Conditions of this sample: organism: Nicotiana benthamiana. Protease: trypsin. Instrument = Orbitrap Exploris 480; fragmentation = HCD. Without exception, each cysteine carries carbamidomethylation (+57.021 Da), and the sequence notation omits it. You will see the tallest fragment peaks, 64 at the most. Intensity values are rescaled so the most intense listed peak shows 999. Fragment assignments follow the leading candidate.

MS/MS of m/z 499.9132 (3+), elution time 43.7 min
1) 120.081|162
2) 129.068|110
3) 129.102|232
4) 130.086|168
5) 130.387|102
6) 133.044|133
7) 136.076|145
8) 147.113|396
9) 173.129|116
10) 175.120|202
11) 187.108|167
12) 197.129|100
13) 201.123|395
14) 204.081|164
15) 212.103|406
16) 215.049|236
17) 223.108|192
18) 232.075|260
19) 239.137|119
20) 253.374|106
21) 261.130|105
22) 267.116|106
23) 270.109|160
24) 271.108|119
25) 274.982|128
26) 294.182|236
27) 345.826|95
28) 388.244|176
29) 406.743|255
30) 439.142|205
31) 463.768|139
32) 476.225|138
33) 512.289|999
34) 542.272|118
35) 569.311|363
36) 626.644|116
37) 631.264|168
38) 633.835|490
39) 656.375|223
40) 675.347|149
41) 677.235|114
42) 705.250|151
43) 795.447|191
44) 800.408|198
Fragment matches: 133.04 = immonium C(cam) | 175.12 = y1 | 204.08 = a2 | 232.08 = b2 | 388.24 = y3 | 406.74 = y7++ | 463.77 = y8++ | 512.29 = y9++ | 569.31 = y10++ | 633.84 = y11++ | 795.45 = y7-NH3
Peptide call: ACENPNPVIDGRR
Posterior probability: 0.99
Also possible: none in contention
Formula: C60H100N22O21S | Theoretical neutral mass: 1496.7154 Da